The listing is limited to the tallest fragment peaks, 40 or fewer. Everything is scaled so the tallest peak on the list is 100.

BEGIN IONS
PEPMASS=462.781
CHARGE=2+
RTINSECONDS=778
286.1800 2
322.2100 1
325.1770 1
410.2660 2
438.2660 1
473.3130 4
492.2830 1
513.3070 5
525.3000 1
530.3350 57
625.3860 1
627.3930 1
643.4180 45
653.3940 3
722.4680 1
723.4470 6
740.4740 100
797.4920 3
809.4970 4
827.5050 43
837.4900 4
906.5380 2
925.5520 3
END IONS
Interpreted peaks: 473.3130: y4, 530.3350: y5, 643.4180: y6, 322.2100: y6^2+, 740.4740: y7, 827.5050: y8, 286.1800: y2-NH3, 513.3070: y5-NH3, 723.4470: y7-NH3, 809.4970: y8-H2O, 438.2660: PLGGI internal
Best hit: PSPLGGIKR
Confidence: good, 95%
Elemental formula: C41H73N13O11; Calculated monoisotopic mass: 923.5553 Da; Intensity explained: 92%; Backbone bonds with an ion: 5 of 8; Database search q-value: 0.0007; Protein match: 5'-3' exoribonuclease 2 (XRN2, Q9H0D6); Measured neutral mass: 923.547 Da; Stretches of unproven order: G6-R9

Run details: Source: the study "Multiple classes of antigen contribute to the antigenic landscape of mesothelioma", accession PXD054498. Sample from Homo sapiens. The sample: material: pleural effusion cells; clinical group: epithelioid malignant pleural mesothelioma; extract: HLA class I peptides (W6/32 immunoprecipitation). The peptides were measured without protease digestion. Which instrument? Bruker Daltonics timsTOF series.